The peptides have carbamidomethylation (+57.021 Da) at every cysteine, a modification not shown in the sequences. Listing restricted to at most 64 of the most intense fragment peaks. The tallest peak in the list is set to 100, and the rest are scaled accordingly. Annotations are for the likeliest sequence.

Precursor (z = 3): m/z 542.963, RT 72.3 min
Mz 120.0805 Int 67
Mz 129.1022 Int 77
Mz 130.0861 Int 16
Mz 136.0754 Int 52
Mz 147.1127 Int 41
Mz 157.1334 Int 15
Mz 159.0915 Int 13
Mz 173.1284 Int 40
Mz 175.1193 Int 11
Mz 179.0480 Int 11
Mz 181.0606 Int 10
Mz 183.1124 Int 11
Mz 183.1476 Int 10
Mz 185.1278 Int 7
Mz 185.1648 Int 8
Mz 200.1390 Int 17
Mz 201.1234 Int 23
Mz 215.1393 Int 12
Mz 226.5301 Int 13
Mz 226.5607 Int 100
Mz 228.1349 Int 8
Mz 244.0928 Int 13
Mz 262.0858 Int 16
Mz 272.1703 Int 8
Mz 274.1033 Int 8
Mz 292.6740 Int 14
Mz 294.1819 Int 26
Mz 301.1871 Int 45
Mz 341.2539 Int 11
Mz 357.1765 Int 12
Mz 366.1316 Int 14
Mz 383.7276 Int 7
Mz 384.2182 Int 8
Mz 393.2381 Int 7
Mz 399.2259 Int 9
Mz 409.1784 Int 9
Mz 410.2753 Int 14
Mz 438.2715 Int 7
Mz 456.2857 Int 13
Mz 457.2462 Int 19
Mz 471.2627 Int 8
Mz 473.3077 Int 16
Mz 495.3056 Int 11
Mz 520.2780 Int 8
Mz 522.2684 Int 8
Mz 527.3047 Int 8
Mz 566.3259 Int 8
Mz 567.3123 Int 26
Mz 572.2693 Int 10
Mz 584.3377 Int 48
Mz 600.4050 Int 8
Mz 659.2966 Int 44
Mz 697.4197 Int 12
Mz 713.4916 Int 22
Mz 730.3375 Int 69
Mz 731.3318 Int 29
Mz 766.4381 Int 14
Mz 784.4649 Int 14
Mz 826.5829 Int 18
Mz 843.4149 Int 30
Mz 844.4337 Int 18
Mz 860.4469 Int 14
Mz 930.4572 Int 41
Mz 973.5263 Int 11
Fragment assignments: {"y1-H2O": 129.1022, "y6": 730.3375, "Imm-F": 120.0805, "Imm-Y": 136.0754, "b5": 584.3377, "y5": 659.2966, "y1": 147.1127, "y8": 930.4572, "internal IS-CO": 173.1284, "y7": 843.4149, "b5-NH3": 567.3123, "y2": 294.1819, "internal IS": 201.1234, "y3": 457.2462, "y1-NH3": 130.0861, "internal LA-CO": 157.1334, "b7-H2O": 766.4381, "internal SDY": 366.1316, "b5++": 292.6740, "b7": 784.4649, "b4": 456.2857, "internal DQ": 244.0928, "b6": 697.4197, "internal IDQ": 357.1765, "b3": 341.2539, "internal IS-H2O": 183.1124, "y4": 572.2693, "internal ASD": 274.1033, "y9++": 522.2684, "b7-NH3++": 384.2182, "b5-H2O": 566.3259, "internal LA": 185.1278, "b4-H2O": 438.2715, "b7-H2O++": 383.7276}
Candidate sequences:
  KVIDQISLASDYFK (confident, 99%)
Mods: none; Elemental formula: C75H119N17O23; Monoisotopic mass: 1625.8665 Da; Matched intensity: 63%; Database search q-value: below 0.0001; Order not shown by the fragments: K1-I3

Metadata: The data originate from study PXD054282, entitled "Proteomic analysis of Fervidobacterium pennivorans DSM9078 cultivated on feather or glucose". Material from Fervidobacterium pennivorans DSM 9078 was analysed. The sample: strain: DSM 9078; genome: CP003260. The digest was prepared with trypsin. Source instrument: Orbitrap Exploris 480.